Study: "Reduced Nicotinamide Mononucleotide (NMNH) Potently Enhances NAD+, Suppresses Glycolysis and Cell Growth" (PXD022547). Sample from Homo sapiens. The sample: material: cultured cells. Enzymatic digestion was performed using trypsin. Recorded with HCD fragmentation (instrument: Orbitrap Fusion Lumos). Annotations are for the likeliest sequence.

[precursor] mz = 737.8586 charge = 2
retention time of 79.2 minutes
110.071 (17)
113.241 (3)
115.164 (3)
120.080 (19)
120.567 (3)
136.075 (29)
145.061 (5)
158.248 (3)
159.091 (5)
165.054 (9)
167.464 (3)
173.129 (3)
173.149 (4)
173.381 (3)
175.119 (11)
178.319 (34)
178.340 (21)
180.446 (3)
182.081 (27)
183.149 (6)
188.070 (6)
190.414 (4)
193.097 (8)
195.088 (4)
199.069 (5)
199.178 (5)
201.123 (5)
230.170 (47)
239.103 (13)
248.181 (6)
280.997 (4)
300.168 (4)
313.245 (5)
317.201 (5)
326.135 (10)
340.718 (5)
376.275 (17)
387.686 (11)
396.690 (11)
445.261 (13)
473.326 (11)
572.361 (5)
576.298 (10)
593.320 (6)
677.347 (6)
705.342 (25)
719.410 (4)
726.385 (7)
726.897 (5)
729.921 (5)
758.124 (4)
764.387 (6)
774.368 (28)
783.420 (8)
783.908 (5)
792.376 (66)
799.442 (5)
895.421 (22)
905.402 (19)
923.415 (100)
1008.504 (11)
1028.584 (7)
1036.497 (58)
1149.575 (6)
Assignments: 182.081 (y1) | 239.103 (y2) | 326.135 (y3) | 317.201 (b1) | 445.261 (b2) | 576.298 (b3) | 705.342 (b4) | 792.376 (b5) | 923.415 (b6) | 1036.497 (b7) | 1149.575 (b8) | 774.368 (b5-18) | 905.402 (b6-18) | 677.347 (a4) | 895.421 (a6) | 1008.504 (a7) | 145.061 (internal SG) | 173.129 (internal IS-28) | 201.123 (internal IS) | 136.075 (Imm-Y) | 230.170 (intact tag)
Candidate peptides:
  (+229.16)-SQMESMLISGY [secure, 99%]
Mods: a TMT 6/10/11-plex tag on the N-terminus
Precursor error: -1.4 ppm
Matched intensity: 61%
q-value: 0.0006
Organism: Homo sapiens
Observed mass: 1473.703 Da
Specificity: one end was not made by the enzyme
Residues whose order the peaks leave open: none